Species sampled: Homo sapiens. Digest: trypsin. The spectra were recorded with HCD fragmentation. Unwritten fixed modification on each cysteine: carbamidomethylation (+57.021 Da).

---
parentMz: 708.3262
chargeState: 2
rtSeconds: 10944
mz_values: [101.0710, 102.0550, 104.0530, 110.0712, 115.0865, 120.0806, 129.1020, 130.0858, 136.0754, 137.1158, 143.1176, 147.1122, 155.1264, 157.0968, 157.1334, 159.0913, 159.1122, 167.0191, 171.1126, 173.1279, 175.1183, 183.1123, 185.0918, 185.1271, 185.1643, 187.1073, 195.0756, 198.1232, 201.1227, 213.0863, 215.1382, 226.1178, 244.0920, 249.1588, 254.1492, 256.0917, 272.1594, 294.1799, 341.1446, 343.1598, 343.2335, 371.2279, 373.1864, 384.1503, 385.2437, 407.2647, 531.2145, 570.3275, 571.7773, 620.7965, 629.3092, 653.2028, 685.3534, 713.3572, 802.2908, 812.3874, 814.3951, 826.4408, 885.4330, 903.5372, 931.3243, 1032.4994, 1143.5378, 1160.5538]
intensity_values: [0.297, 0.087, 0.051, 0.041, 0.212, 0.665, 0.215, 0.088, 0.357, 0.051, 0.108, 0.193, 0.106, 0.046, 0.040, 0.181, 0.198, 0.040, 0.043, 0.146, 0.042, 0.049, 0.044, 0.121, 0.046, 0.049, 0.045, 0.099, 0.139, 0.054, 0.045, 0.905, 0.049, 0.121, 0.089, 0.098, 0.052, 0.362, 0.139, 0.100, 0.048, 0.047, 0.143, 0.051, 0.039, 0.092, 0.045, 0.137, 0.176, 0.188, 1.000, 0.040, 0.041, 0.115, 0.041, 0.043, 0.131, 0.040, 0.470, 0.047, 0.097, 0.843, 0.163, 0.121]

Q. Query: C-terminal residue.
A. K, lysine.

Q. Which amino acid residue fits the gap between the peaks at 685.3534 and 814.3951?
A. Gap of 129.0417 observed, consistent with residue mass 129.0426 for glutamate (E).

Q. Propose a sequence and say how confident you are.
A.
  [Carbamyl]-DPQFAEDYIFK (prob. 99%)

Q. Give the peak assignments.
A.
ion	m/z
Imm-Q	101.0710
Imm-E	102.0550
Imm-F	120.0806
y1-H2O	129.1020
y1-NH3	130.0858
Imm-Y	136.0754
y1	147.1122
internal PQ-CO	198.1232
internal PQ	226.1178
b2	256.0917
y2	294.1799
internal PQF	373.1864
b3	384.1503
y3	407.2647
b4	531.2145
y4	570.3275
y9-H2O²⁺	571.7773
y10-NH3²⁺	620.7965
y10²⁺	629.3092
y5	685.3534
y6	814.3951
y7	885.4330
y8	1032.4994
y9-NH3	1143.5378
y9	1160.5538

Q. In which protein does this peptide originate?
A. 5'-3' exoribonuclease 2 (XRN2, Q9H0D6), residues 757 to 767.

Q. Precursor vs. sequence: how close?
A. Error in ppm: -1.9 (calculated m/z 708.3275).

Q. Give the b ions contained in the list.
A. b2, b3 and b4.